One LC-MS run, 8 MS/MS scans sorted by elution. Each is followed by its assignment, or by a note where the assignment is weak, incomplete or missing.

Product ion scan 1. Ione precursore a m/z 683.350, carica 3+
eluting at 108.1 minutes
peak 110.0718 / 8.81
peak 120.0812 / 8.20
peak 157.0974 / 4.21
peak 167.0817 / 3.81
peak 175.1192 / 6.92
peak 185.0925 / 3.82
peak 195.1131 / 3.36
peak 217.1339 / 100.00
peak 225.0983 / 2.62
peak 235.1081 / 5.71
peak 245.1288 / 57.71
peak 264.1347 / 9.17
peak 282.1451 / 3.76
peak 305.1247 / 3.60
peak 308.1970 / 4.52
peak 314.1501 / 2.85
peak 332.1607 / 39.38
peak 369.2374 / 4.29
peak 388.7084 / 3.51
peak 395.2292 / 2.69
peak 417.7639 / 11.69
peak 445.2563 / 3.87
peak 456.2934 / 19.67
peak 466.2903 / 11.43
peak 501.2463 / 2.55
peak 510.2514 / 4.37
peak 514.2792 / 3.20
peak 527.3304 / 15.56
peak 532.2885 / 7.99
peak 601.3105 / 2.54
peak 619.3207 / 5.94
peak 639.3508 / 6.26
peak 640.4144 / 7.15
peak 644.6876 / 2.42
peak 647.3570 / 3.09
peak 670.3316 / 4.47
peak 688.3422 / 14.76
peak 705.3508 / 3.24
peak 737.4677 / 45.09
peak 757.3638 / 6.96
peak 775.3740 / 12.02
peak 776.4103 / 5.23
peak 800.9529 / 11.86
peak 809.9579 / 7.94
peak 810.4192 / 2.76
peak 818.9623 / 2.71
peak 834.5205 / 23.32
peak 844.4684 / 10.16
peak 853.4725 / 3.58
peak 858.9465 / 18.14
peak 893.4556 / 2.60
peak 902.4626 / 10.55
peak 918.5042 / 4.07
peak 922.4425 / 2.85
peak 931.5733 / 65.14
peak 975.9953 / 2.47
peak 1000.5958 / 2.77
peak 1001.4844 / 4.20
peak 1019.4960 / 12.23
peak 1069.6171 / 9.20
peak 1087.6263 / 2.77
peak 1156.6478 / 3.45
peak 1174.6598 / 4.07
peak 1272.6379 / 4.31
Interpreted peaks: 217.1339: a2; 931.5733: y9; 245.1288: b2; 737.4677: y7; 332.1607: b3; 834.5205: y8; 456.2934: y4; 858.9465: y16²⁺; 527.3304: y5; 1019.4960: b10-H3PO4; 417.7639: y8²⁺; 466.2903: y9²⁺; 902.4626: y17²⁺; 264.1347: int. SPP-H2O; 110.0718: immonium H; 120.0812: immonium F; 532.2885: int. PPIHS; 809.9579: y16-H3PO4²⁺; 640.4144: y6; 175.1192: y1; 639.3508: b6; 619.3207: int. PPIHSS; 235.1081: int. FS; 776.4103: b7; 308.1970: int. PPI; 510.2514: b10-H3PO4²⁺; 1272.6379: y12; 369.2374: y7²⁺; 157.0974: int. SP-CO; 1174.6598: y12-H3PO4; 445.2563: int. PPIH; 185.0925: int. SP; 167.0817: int. SP-H2O; 282.1451: int. SPP; 853.4725: y17-H3PO4²⁺; 388.7084: b7²⁺; 195.1131: int. PP; 705.3508: y13²⁺; 314.1501: b3-H2O; 1000.5958: y10-H3PO4; 1087.6263: y11-H3PO4; 810.4192: y15²⁺; 395.2292: int. SPPI; 225.0983: int. HS; 893.4556: y17-H2O²⁺; 975.9953: y18²⁺
Suggested sequence: PFSPPIHSSS[+79.9663]PPPIAPLAR
P(correct): 65%
Not ruled out: PFSPPIHSS[+79.9663]SPPPIAPLAR, probability 25%; PFSPPIHS[+79.9663]SSPPPIAPLAR, probability 10%
Protein: SH3-containing GRB2-like protein 3-interacting protein 1 (SGIP1, Q9BQI5)

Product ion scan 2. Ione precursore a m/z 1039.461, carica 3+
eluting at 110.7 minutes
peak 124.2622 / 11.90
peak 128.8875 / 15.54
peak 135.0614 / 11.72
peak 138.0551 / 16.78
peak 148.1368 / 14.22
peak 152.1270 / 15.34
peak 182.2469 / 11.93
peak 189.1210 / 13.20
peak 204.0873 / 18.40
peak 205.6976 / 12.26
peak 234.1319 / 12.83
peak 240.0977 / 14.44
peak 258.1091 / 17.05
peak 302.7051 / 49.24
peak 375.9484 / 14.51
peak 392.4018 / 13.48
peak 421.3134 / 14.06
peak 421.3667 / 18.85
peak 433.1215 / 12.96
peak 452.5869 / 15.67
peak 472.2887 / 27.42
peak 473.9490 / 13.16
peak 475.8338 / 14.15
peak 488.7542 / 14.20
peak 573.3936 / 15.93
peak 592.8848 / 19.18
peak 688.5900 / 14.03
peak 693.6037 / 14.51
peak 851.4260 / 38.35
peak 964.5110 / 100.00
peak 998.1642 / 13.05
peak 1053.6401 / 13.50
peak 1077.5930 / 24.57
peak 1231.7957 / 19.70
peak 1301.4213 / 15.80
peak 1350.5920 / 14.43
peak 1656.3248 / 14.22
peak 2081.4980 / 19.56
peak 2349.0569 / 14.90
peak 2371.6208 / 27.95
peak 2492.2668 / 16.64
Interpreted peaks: 964.5110: y8; 851.4260: y7; 472.2887: y4; 1077.5930: y9; 258.1091: b2; 240.0977: b2-H2O
Suggested sequence: EQS[+79.9663]EQETSDPERGQEDLILSYEPVTR at M+1
P(correct): 25%
Not ruled out: EQSEQETS[+79.9663]DPERGQEDLILSYEPVTR at M+1, probability 25%; EQSEQET[+79.9663]SDPERGQEDLILSYEPVTR at M+1, probability 10%

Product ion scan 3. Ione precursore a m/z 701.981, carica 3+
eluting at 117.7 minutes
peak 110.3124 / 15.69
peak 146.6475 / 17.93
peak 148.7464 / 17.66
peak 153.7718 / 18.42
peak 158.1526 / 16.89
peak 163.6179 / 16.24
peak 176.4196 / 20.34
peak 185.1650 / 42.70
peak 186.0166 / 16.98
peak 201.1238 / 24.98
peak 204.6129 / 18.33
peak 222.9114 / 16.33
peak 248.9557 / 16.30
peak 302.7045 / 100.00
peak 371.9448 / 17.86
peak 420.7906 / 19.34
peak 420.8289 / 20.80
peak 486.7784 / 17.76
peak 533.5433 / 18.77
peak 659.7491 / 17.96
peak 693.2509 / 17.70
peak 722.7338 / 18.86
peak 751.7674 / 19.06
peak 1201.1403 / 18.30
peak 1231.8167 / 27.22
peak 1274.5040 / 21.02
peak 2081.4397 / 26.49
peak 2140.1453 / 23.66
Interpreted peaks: 201.1238: b2; 1274.5040: y10
Suggested sequence: SISLYYTGEKGQNQDY[+79.9663]R at M+2
P(correct): 40%
Not ruled out: SIS[+79.9663]LYYTGEKGQNQDYR at M+2, probability 5%

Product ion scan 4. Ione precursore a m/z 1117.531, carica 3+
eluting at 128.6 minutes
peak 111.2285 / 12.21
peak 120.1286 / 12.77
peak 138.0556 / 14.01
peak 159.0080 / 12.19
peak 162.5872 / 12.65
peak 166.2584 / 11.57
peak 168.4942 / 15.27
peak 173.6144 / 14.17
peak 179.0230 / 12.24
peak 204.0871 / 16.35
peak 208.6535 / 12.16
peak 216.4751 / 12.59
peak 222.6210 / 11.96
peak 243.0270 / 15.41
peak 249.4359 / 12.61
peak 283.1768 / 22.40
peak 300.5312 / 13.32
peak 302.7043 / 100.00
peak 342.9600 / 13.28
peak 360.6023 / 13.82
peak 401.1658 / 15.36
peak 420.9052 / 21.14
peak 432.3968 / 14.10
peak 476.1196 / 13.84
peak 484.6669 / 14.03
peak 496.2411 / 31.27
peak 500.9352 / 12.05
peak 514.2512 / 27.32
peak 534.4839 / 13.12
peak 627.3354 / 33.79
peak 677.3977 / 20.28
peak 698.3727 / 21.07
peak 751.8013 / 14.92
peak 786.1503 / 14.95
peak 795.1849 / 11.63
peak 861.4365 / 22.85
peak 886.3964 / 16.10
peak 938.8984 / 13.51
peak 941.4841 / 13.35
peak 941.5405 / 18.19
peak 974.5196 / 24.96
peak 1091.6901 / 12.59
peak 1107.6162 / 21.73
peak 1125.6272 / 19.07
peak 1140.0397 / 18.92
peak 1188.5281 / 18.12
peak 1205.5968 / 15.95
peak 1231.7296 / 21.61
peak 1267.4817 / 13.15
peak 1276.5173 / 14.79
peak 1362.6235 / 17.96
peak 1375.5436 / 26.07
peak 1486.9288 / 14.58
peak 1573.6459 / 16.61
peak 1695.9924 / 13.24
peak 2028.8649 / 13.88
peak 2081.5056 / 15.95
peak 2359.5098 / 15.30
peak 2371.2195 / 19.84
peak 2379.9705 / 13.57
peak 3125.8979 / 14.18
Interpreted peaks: 627.3354: b6; 496.2411: b5-H2O; 514.2512: b5; 974.5196: b9; 861.4365: b8; 698.3727: b7; 1188.5281: y21²⁺; 401.1658: b4; 1276.5173: y11-H3PO4
Suggested sequence: TPDSLIAYIPGKPSPIPEVSEES[+79.9663]EEEEQAK at M+1
P(correct): 35%
Not ruled out: TPDSLIAYIPGKPSPIPEVS[+79.9663]EESEEEEQAK at M+1, probability 25%

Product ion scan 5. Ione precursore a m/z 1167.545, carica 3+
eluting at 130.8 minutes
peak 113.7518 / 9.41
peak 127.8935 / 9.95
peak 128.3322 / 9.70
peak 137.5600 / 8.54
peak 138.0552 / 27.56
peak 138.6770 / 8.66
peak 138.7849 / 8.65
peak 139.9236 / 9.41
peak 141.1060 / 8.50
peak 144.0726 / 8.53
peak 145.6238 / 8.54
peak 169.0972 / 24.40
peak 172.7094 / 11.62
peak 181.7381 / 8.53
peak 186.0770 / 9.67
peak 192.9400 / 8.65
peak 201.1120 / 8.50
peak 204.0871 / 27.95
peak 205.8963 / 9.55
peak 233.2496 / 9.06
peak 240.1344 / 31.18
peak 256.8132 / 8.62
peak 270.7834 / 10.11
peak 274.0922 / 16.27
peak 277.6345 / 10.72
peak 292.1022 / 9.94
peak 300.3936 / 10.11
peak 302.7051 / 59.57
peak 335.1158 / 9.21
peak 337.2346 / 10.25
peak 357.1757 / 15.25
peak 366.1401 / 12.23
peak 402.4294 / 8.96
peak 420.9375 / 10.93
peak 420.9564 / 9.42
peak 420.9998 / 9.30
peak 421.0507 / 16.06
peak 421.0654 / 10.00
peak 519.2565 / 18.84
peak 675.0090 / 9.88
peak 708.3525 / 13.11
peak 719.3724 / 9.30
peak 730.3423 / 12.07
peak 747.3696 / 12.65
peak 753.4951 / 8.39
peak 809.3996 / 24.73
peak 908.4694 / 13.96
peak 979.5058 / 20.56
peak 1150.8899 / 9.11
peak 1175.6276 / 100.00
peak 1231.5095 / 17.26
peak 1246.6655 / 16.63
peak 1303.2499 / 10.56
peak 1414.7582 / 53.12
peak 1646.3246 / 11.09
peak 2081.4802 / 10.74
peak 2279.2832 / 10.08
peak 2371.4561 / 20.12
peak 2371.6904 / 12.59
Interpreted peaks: 1175.6276: y12; 1414.7582: y15; 240.1344: int. PAA; 809.3996: y8; 979.5058: y10; 519.2565: b5; 1246.6655: y13; 357.1757: int. LDQ; 908.4694: y9; 708.3525: y7; 747.3696: b7; 730.3423: b7-NH3; 719.3724: a7
Suggested sequence: AGNLYDISEDNS[+79.9663]LQELDQPAAPVAVTSNASTTK at M+1
P(correct): 60%
Not ruled out: AGNLYDIS[+79.9663]EDNSLQELDQPAAPVAVTSNASTTK at M+1, probability 25%
Protein: Glutamate receptor ionotropic, NMDA 2B (GRIN2B, Q13224)

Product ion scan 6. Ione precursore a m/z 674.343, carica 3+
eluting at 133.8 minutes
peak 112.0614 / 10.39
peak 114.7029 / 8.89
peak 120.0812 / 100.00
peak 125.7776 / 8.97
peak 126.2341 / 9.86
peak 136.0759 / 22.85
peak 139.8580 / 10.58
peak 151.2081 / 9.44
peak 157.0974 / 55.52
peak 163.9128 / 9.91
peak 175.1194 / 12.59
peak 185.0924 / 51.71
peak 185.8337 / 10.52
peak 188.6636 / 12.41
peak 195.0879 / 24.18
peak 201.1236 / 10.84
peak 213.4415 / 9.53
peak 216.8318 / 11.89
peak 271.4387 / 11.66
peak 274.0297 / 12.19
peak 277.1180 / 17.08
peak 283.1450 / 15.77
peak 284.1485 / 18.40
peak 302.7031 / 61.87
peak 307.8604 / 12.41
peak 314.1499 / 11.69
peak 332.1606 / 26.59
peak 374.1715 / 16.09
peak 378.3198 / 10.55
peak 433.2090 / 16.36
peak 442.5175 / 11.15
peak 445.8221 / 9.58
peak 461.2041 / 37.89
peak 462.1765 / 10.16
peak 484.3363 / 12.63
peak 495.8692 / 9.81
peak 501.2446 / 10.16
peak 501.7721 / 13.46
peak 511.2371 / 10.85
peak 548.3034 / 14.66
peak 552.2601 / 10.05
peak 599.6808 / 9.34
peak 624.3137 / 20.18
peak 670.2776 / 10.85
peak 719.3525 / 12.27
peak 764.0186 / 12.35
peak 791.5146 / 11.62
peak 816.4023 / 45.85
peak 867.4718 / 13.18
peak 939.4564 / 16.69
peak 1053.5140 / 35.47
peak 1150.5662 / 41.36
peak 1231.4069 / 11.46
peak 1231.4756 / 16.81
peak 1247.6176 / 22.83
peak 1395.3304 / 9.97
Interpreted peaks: 120.0812: immonium F; 157.0974: a2; 185.0924: b2; 816.4023: y7; 1150.5662: y11; 461.2041: b4; 1053.5140: y10; 332.1606: b3; 1247.6176: y12; 624.3137: y12²⁺; 277.1180: int. FE; 433.2090: a4; 374.1715: int. PFE; 175.1194: y1; 719.3525: y6; 314.1499: b3-H2O; 201.1236: int. IS
Suggested sequence: SPFEIISPPAS[-18.0106]PPEMVGQR
P(correct): 85%
Monoisotopic mass: 2020.0088 Da
Protein: Microtubule-associated protein 1A (MAP1A, P78559)
Order not shown by the fragments: S1-P2, I5-S7, A10-P12, E14-Q18

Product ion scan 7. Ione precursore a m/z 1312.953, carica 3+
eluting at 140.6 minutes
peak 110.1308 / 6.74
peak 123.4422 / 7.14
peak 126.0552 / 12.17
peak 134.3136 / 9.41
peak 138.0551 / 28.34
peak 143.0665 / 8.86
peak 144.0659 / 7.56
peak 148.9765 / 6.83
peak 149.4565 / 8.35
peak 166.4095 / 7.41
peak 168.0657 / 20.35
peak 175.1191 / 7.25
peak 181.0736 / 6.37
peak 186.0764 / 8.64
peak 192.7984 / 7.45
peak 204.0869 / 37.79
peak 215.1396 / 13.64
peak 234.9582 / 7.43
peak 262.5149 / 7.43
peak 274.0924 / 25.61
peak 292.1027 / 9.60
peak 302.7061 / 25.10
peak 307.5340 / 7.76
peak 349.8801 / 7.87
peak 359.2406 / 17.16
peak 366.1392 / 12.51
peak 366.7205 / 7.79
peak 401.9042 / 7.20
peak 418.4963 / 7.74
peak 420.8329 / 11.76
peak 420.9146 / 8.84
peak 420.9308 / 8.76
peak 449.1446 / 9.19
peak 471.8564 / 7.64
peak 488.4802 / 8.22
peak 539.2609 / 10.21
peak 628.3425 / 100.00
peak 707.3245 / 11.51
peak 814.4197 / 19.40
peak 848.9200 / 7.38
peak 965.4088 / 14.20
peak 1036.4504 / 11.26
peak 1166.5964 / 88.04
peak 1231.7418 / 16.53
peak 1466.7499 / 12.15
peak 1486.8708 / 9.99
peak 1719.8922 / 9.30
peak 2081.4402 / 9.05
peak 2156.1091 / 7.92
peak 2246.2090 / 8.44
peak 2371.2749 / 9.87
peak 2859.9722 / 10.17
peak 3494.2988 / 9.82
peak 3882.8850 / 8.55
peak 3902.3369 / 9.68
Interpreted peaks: 628.3425: y6; 1166.5964: y11; 814.4197: y7; 359.2406: y3; 965.4088: b8; 215.1396: b2; 707.3245: b6; 1036.4504: b9; 539.2609: int. PGPTW; 175.1191: y1
Suggested sequence: TLYEEAEEANDLSQQVANLAIS[+79.9663]PTTPGPTWPGDALR at M+2
P(correct): 55%
Not ruled out: TLYEEAEEANDLSQQVANLAISPTT[+79.9663]PGPTWPGDALR at M+2, probability 25%; TLYEEAEEANDLS[+79.9663]QQVANLAISPTTPGPTWPGDALR at M+2, probability 5%
Protein: Neurochondrin (NCDN, Q9UBB6)

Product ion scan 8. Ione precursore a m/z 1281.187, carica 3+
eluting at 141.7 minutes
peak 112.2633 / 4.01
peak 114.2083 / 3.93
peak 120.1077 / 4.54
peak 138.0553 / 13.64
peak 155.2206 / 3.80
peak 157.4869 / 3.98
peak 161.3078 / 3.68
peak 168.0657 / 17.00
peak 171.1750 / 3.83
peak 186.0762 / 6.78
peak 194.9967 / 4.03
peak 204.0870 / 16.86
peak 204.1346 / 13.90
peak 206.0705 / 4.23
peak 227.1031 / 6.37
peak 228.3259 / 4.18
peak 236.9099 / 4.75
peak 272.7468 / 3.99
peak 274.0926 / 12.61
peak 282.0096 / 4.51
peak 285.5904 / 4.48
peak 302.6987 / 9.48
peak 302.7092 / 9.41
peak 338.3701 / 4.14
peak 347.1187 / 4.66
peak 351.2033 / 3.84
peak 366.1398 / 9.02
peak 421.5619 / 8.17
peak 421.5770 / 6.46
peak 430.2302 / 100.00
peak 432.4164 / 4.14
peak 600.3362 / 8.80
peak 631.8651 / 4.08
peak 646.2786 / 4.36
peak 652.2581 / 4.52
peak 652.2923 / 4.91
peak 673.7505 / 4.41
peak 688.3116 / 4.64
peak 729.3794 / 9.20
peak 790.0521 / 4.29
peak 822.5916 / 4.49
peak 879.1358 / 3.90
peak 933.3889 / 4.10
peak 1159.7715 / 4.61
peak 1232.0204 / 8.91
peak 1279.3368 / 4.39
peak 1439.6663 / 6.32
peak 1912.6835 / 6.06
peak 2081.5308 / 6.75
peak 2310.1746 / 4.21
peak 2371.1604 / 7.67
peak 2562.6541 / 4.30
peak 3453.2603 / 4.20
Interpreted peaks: 430.2302: y4; 204.1346: y2; 729.3794: y7; 600.3362: y6; 1439.6663: b13; 347.1187: b4; 688.3116: b7
Suggested sequence: SSGDVLETFNFLENADDS[+79.9663]DEDEENDMIEGIPEGK at M+1
P(correct): 55%

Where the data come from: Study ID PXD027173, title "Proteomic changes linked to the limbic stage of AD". Species sampled: Homo sapiens. Postmortem brain regions affected in the limbic stage of Alzheimer's disease (Braak III-IV) were compared with control brains by global proteomics, acetylation stoichiometry and phosphoproteomics. The regions are total hippocampus, CA1, entorhinal cortex and perirhinal cortex. Only 7 runs are deposited here, all from Alzheimer's disease tissue, mostly phosphoproteome runs. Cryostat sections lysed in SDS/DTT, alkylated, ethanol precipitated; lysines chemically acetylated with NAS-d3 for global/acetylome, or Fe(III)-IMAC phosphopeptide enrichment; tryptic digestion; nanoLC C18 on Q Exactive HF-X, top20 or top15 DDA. Conditions of this sample: material: brain tissue, CA1 field of hippocampus; clinical group: Alzheimer's disease (Braak stage III-IV); extract: Fe(III)-IMAC phosphopeptide enrichment. Cleavage enzyme: trypsin. Method used for fragmentation: HCD.